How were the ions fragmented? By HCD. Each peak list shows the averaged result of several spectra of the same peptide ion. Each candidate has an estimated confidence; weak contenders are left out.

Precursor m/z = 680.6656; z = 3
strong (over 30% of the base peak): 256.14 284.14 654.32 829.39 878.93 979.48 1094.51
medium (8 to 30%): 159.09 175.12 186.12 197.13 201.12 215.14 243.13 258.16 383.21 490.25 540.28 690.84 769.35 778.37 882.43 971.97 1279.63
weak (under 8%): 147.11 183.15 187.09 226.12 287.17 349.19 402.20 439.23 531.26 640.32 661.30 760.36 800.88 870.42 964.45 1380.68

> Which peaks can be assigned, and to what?
284.14	b(2)
979.48	y(8)
256.14	a(2)
878.93	y(16)(2+)
829.39	y(15)(2+)
654.32	y(5)
1094.51	y(9)
769.35	y(6)
159.09	Imm-W
175.12	y(1)
186.12	internal-GK
1279.63	y(11)
383.21	b(3)
490.25	y(8)(2+)
971.97	y(17)(2+)
882.43	y(7)
258.16	y(2)-H2O
540.28	y(4)
690.84	y(12)(2+)
402.20	internal-TGKD
800.88	y(14)(2+)
1380.68	y(12)
287.17	internal-TGK
531.26	b(10)(2+)
640.32	y(11)(2+)
439.23	y(3)
870.42	y(16)-NH3(2+)

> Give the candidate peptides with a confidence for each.
PWVGGYTGKDPLDNTYTR
Conf.: very high
Runners-up: none in contention